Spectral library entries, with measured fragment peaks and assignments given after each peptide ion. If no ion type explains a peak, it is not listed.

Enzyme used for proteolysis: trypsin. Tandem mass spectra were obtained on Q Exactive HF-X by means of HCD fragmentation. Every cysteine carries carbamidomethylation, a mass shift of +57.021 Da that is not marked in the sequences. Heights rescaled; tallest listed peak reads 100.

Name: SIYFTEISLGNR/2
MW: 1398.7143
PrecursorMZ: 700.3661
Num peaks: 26
102.055 5 immonium E
120.081 42 immonium F
136.075 100 immonium Y
173.128 71 a2
175.118 17 y1
183.112 5 b2-H2O
201.123 38 b2
221.126 4 internal FT-CO
240.133 16 internal SLG-H2O
249.124 5 internal FT
258.145 5 internal SLG
283.143 22 internal YF-CO
311.137 9 internal YF
346.178 10 y3
364.187 16 b3
412.187 5 internal YFT
459.264 5 y4
509.771 5 y9-H2O++
546.296 30 y5
591.294 7 y10-H2O++
594.292 4 b5-H2O
659.378 24 y6
788.426 20 y7
889.471 56 y8
1036.544 32 y9
1199.606 28 y10
P(correct): 0.99

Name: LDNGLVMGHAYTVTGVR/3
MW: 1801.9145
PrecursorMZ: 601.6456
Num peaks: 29
136.076 53 immonium Y
171.112 23 internal GL
172.071 25 internal NG
175.118 74 y1
185.164 42 internal LV-CO
201.123 63 a2
213.160 45 internal LV
229.117 52 b2
285.155 46 internal NGL
287.097 39 internal DNG
326.126 17 internal MGH
383.158 19 b4-NH3
400.181 23 b4
432.254 25 y4
502.272 54 y9++
530.780 26 y10++
596.300 67 y11++
632.373 40 y6
645.836 58 y12++
730.890 37 y14++
787.905 36 y15++
795.436 68 y7
836.907 18 y16-NH3++
845.418 34 y16++
866.471 100 y8
1003.536 37 y9
1060.550 76 y10
1191.591 57 y11
1290.640 24 y12
P(correct): 0.99

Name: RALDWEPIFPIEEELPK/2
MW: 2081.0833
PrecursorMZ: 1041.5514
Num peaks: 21
147.113 19 y1
183.148 7 internal PI-CO
211.145 10 internal PI
226.156 10 y2-H2O
244.165 100 y2
340.189 8 internal EPI
456.256 31 b4
469.231 7 internal PIEE
598.272 12 internal PIEEE
771.376 31 b6
954.526 11 y8
981.517 19 b8
1033.038 14 parent-NH3++
1101.583 9 y9
1128.580 50 b9
1311.732 12 y11
1467.768 12 b12
1626.870 11 y13
1725.855 24 b14
1810.950 14 a15
1838.942 40 b15
P(correct): 0.99

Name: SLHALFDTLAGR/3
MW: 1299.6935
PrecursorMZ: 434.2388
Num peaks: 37
110.071 19 immonium H
112.087 3 immonium R-NH3
120.081 63 immonium F
157.134 4 internal AL-CO
158.092 12 y1-NH3
173.128 9 a2
175.119 27 y1
183.113 4 b2-H2O
185.129 4 internal AL
187.144 10 internal TL-CO
189.088 3 internal DT-CO
208.635 4 y4++
209.104 11 internal HA
215.114 10 y2-NH3
215.137 3 internal TL
217.082 4 internal DT
232.140 22 y2
263.103 5 internal FD
286.149 9 y3-NH3
303.177 100 y3
307.666 3 y6-H2O++
320.171 7 b3-H2O
322.187 5 internal LHA
338.182 19 b3
381.225 4 a4
409.219 31 b4
416.262 35 y4
494.309 4 a5
504.292 3 b5-H2O
517.310 16 y5
522.304 20 b5
614.326 6 y6-H2O
632.338 8 y6
669.368 9 b6
784.396 9 b7
867.426 4 b8-H2O
885.448 5 b8
P(correct): 0.99

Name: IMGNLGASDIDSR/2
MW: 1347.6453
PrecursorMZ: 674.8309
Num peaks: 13
104.053 21 immonium M
175.119 64 y1
217.137 67 a2
262.151 59 y2
303.112 19 internal MGN
416.195 24 b4
490.258 16 y4
763.371 16 y7
820.382 100 y8
933.463 24 y9
1087.506 15 b11
1104.535 39 y11
1235.563 14 y12
P(correct): 0.99

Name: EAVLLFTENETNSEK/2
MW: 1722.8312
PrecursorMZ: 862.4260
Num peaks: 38
120.081 20 immonium F
129.103 15 y1-H2O
130.086 5 y1-NH3
147.113 12 y1
171.113 6 internal AV
173.092 15 a2
183.077 10 b2-H2O
185.165 9 internal VL-CO
199.181 13 internal LL-CO
201.087 75 b2
213.160 12 internal VL
227.175 19 internal LL
233.166 7 internal LF-CO
244.093 5 internal EN
258.146 5 y2-H2O
261.158 9 internal LF
282.144 22 b3-H2O
284.197 9 internal AVL
300.155 94 b3
363.187 8 y3
385.244 10 a4
395.228 20 b4-H2O
413.240 35 b4
477.231 12 y4
498.327 10 a5
508.312 6 b5-H2O
526.325 16 b5
578.281 21 y5
707.320 10 y6
821.357 22 y7
853.410 5 parent-H2O++
932.400 5 y8-H2O
1034.426 5 y9-NH3
1051.454 56 y9
1180.508 13 y10-H2O
1181.503 15 y10-NH3
1198.523 100 y10
1311.608 43 y11
P(correct): 0.99